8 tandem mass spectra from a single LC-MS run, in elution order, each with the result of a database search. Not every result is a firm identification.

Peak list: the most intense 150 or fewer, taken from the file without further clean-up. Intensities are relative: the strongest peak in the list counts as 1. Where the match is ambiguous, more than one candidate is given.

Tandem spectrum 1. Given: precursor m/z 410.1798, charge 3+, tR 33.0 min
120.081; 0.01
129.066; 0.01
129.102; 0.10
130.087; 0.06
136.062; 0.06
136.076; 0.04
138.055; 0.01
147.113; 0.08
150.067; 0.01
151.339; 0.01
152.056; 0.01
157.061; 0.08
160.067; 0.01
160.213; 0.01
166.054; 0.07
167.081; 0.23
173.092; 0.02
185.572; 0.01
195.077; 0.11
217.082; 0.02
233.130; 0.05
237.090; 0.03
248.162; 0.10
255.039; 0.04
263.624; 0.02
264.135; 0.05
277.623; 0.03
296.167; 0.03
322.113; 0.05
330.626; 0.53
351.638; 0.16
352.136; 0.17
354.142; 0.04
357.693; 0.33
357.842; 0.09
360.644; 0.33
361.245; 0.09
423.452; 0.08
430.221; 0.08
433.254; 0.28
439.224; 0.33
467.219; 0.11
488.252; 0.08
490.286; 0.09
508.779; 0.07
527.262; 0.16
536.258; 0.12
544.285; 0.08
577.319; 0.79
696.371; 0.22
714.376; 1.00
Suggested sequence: SS[Phospho]PYHSELTK
Estimated probability: 70%
Close rivals: S[Phospho]SPYHSELTK, probability 30%
Same sequence; the site is what is uncertain.
Marked peaks (first sequence):
129.102  y1-H2O
130.087  y1-NH3
136.076  imm Y
147.113  y1
157.061  b2-H3PO4
217.082  SE internal
248.162  y2
255.039  b2
277.623  b5-H3PO4++
354.142  HSE internal
357.693  y6++
361.245  y3
430.221  y7-H2O++
439.224  y7++
490.286  y4
577.319  y5
696.371  y6-H2O
714.376  y6

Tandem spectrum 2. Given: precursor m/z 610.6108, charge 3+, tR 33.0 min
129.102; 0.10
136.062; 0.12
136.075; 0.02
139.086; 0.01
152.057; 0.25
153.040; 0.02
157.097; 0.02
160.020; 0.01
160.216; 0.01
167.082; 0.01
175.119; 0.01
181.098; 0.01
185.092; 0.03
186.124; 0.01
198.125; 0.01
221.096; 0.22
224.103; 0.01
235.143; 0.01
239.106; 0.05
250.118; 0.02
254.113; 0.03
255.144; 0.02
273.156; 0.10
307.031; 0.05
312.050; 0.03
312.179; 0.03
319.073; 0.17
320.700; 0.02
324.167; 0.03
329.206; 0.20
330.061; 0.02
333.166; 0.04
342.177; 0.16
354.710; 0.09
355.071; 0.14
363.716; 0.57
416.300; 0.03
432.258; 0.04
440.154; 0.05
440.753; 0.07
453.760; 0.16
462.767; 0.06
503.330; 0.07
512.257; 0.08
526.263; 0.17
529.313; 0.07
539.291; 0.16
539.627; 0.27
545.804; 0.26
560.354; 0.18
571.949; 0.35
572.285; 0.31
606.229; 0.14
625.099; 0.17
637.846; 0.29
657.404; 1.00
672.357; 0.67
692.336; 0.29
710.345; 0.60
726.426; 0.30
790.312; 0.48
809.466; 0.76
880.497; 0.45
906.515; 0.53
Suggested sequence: SGKS[Phospho]PSPSPTS[Phospho]PGSLRK
Estimated probability: 95%
Close rivals: n/a
Elemental formula: C70H122N22O31P2; Calculated monoisotopic mass: 1828.8122 Da; Residues whose order the peaks leave open: S1-K3, P5-S11, L15-K17
Marked peaks:
129.102  y1-H2O
157.097  PS-CO internal
167.082  PS-H2O internal
185.092  PS internal
186.124  GK internal
255.144  b3-H2O
273.156  b3
329.206  y6++
342.177  b4-H3PO4
363.716  y7-H3PO4++
416.300  y3
440.154  b4
462.767  y9-H3PO4++
503.330  y4
526.263  b6-H3PO4
560.354  y5
606.229  b6-H2O
657.404  y6
710.345  b8-H3PO4
726.426  y7-H3PO4
790.312  b8-H2O

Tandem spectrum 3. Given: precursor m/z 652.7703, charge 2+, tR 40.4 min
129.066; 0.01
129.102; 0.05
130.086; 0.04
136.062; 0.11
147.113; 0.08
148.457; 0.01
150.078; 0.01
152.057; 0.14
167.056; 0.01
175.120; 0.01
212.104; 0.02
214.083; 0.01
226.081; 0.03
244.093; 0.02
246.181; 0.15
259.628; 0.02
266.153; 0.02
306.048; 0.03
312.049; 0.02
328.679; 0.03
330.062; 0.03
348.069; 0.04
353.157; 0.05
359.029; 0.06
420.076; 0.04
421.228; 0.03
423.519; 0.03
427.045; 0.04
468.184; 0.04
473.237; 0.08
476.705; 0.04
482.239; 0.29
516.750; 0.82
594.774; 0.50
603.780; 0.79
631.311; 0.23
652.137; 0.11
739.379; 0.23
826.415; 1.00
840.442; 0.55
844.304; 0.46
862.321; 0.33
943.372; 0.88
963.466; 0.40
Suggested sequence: SSS[Phospho]HSFC[Carbamidomethyl]SVVK
Estimated probability: 50%
Close rivals: S[Phospho]SSHSFC[Carbamidomethyl]SVVK, probability 40%; SS[Phospho]SHSFC[Carbamidomethyl]SVVK, probability 10%
Same sequence; the site is what is uncertain.
Marked peaks (first sequence):
129.102  y1-H2O
130.086  y1-NH3
147.113  y1
244.093  b3-H3PO4
246.181  y2
468.184  b5-H3PO4
473.237  y8-H2O++
482.239  y8++
516.750  y9-H3PO4++
603.780  p-H3PO4++
739.379  y6
826.415  y7
862.321  b8-H3PO4
963.466  y8

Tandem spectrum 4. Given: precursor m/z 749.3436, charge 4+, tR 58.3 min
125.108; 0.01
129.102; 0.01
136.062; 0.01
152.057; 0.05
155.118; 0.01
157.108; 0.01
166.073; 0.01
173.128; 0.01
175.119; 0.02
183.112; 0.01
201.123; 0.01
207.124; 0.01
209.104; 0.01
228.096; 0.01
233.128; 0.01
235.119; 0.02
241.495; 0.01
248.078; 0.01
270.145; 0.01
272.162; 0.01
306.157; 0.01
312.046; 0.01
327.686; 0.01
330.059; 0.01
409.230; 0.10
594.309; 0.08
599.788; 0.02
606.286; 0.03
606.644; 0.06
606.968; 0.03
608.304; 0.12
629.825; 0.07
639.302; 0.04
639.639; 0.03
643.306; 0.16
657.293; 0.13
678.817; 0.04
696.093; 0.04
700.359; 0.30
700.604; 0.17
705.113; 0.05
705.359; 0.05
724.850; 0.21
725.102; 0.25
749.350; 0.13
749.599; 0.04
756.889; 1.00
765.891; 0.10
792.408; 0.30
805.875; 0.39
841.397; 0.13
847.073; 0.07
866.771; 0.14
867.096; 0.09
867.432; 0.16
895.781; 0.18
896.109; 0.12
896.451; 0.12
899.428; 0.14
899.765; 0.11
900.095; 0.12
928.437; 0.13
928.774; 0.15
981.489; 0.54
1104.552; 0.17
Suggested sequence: LS[Phospho]SAWRPNSPHAPYFSSSRPLS[Phospho]PHR
Estimated probability: 25%
Close rivals: LSSAWRPNS[Phospho]PHAPYFSSSRPLS[Phospho]PHR, probability 20%; LSS[Phospho]AWRPNSPHAPYFSSSRPLS[Phospho]PHR, probability 15%
Same sequence; the site is what is uncertain.
Marked peaks (first sequence):
157.108  y1-H2O
175.119  y1
183.112  b2-H3PO4
207.124  PH-CO internal
209.104  HA internal
235.119  PH internal
270.145  b3-H3PO4
306.157  PHA internal
409.230  y3
608.304  b11-H3PO4++
639.302  y16+++
639.639  y16+++ iso1
657.293  b11++
724.850  p-H3PO4++++
725.102  p-H3PO4++++ iso1
756.889  y13-H3PO4++
792.408  y14-H3PO4++
805.875  y13++
841.397  y14++
981.489  b9-H3PO4

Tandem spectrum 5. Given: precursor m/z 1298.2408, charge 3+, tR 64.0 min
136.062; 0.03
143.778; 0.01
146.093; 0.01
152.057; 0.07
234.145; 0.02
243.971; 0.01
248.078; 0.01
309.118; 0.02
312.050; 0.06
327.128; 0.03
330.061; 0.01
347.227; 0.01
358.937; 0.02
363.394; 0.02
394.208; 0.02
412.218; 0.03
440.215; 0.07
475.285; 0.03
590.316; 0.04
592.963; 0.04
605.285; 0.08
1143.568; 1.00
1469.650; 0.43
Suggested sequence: QQSLVPAHPMAPPS[Phospho]PSTTSSNNNSSSSSNSGWDQLSK
Estimated probability: 15%
Close rivals: QQSLVPAHPMAPPSPSTTSSNNNSSSSSNS[Phospho]GWDQLSK, probability 5%; QQSLVPAHPMAPPSPSTTSSNNNSSSSS[Phospho]NSGWDQLSK, probability 5%
Same sequence; the site is what is uncertain.
Marked peaks (first sequence):
234.145  y2
327.128  b3-NH3
347.227  y3
440.215  b4-NH3
475.285  y4
590.316  y5
605.285  PAHPMA internal
1143.568  b11-NH3
1469.650  y14

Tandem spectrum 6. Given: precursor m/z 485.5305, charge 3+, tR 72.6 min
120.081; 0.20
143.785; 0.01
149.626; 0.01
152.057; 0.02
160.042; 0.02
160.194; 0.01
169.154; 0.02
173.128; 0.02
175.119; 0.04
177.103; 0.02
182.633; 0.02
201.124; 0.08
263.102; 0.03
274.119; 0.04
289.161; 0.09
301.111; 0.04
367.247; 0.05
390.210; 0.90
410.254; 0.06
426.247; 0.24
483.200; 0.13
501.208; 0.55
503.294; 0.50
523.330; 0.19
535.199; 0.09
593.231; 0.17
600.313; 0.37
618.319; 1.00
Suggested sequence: T[Phospho]C[Carbamidomethyl]SFGGFDLTNR
Estimated probability: 55%
Close rivals: TC[Carbamidomethyl]S[Phospho]FGGFDLTNR, probability 40%
Same sequence; the site is what is uncertain.
Marked peaks (first sequence):
120.081  imm F
175.119  y1
263.102  FD internal
289.161  y2
390.210  y3
503.294  y4
535.199  b5-H3PO4
600.313  y5-H2O
618.319  y5

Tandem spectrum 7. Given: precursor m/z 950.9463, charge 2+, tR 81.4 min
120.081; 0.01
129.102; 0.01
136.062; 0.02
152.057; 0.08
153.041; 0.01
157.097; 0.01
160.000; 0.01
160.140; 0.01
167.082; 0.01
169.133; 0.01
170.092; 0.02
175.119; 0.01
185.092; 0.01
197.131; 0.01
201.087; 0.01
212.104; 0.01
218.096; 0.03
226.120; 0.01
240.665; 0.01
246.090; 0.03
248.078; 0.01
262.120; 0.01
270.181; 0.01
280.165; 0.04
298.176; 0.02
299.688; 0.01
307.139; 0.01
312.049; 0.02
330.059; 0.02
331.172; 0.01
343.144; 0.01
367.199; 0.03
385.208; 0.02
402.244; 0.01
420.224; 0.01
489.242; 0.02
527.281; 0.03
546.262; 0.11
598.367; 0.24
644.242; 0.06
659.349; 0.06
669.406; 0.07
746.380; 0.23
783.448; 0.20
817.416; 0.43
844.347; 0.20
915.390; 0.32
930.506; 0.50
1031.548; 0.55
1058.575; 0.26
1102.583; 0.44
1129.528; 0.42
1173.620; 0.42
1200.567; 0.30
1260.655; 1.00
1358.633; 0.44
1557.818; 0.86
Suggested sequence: NMPSLSAATLASLGGTS[Phospho]SR
Estimated probability: 40%
Close rivals: NMPSLSAATLASLGGTSS[Phospho]R, probability 40%; NMPSLSAATLASLGGT[Phospho]SSR, probability 20%
Same sequence; the site is what is uncertain.
Marked peaks (first sequence):
157.097  PS-CO internal
167.082  PS-H2O internal
175.119  y1
185.092  PS internal
218.096  a2
246.090  b2
280.165  PSL-H2O internal
298.176  PSL internal
331.172  y3-H3PO4
343.144  b3
385.208  PSLS internal
489.242  y5-H3PO4
527.281  PSLSAA internal
546.262  y6-H3PO4
644.242  y6
659.349  y7-H3PO4
746.380  y8-H3PO4
817.416  y9-H3PO4
915.390  y9
930.506  y10-H3PO4
1031.548  y11-H3PO4
1102.583  y12-H3PO4
1129.528  y11
1173.620  y13-H3PO4
1200.567  y12
1260.655  y14-H3PO4
1358.633  y14
1557.818  y17-H3PO4

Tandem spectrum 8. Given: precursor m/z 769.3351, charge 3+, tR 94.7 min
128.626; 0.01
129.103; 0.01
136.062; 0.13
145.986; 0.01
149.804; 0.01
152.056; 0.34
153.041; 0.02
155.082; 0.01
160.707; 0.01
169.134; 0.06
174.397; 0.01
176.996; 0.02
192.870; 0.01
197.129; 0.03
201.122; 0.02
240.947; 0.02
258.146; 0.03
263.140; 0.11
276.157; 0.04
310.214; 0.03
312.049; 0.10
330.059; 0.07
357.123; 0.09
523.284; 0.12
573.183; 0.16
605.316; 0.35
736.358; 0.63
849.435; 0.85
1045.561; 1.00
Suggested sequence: [Gln->pyro-Glu]-QMNM[Oxidation]S[Phospho]PPPGNAGPVIMSLEEK
Estimated probability: 85%
Close rivals: [Gln->pyro-Glu]-QM[Oxidation]NMS[Phospho]PPPGNAGPVIMSLEEK, probability 5%
Same sequence; the site is what is uncertain.
Elemental formula: C94H153N24O35PS3; Calculated monoisotopic mass: 2304.9830 Da; Residues whose order the peaks leave open: Q1-N3, M4-G12, P13-V14, S17-E19, E20-K21
Marked peaks (first sequence):
129.103  y1-H2O
155.082  PG internal
169.134  PV-CO internal
197.129  PV internal
201.122  SL internal
258.146  y2-H2O
276.157  y2
310.214  PVI internal
357.123  b3
523.284  y9++
573.183  b5-H3PO4
605.316  y5
736.358  y6
849.435  y7
1045.561  y9

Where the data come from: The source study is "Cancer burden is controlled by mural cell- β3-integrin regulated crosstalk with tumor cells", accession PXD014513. Sample organism: Mus musculus. Sample details: extract: TiO2 phosphopeptide enrichment. For digestion, trypsin was used. The instrument used was Q Exactive Plus.